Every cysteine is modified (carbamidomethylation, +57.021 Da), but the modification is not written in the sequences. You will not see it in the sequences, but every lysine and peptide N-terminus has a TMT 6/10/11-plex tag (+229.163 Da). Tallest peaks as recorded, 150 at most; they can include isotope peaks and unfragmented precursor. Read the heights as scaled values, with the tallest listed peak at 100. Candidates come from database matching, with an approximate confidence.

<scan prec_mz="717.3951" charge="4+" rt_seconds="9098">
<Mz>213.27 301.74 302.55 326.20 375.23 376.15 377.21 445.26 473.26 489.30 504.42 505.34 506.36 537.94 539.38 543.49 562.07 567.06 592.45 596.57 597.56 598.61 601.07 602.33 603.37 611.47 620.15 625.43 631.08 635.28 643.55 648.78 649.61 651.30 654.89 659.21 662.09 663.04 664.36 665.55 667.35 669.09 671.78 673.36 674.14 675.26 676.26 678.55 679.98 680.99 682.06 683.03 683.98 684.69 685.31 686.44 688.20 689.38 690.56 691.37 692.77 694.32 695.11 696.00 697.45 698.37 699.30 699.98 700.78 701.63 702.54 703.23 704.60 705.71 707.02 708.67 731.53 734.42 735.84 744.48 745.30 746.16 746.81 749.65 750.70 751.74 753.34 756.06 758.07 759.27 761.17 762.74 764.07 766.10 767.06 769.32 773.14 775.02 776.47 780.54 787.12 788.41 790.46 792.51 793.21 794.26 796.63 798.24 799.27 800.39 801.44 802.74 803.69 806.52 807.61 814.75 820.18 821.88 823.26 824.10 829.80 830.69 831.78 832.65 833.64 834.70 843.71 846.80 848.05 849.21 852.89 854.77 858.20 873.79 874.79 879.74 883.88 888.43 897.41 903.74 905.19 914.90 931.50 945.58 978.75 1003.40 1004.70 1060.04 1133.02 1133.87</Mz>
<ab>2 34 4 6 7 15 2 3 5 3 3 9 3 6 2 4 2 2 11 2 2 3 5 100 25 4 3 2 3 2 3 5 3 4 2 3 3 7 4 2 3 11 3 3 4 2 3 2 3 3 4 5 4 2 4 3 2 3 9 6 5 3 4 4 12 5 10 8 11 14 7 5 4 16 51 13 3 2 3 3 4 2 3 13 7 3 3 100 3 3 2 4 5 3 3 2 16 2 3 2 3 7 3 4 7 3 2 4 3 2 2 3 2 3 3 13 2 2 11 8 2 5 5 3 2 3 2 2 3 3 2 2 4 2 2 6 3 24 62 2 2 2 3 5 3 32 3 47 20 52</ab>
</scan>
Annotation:
mz,ion
376.15,y1
505.34,y2
602.33,y3
301.74,y3^2+
749.65,y4
790.46,b5
699.30,b11^2+
773.14,b12^2+
897.41,b14^2+
1003.40,b16^2+
1060.04,b17^2+
1133.02,b18^2+
690.56,b11-H2O^2+
823.26,y19^3+ or b13^2+
888.43,b14-NH3^2+ or b14-H2O^2+
377.21,y1 iso1
506.36,y2 iso1
603.37,y3 iso1
750.70,y4 iso1
Leading candidate: VAYVQLAHGQTFTFPDLFPEK, probability 99%
Formula: C131[13C]8H206N28[15N]2O35; Mass error: +1.5 ppm; Share of listed intensity explained: 38%; Protein: Large ribosomal subunit protein uL23m (MRPL23, Q16540); Location: 94-114; Species: Homo sapiens; Residues the ladder does not order: V1-Q5, L6-T11, T13-F14, P15-D16

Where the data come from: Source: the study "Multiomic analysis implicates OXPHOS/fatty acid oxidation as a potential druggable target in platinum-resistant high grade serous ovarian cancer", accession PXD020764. Derived from Homo sapiens. Experimental condition: material: cells; health: high grade serous ovarian cancer; extract: acetyl-lysine peptide enrichment (acetylome); multiplexed conditions: cell line pairs (platinum-sensitive and resistant), carboplatin 8 h, 24 h or vehicle, plus bridge channel. Digest: trypsin. Run on Orbitrap Fusion, fragmented with CID. MS2 resolution: low (0.5 m/z tolerance).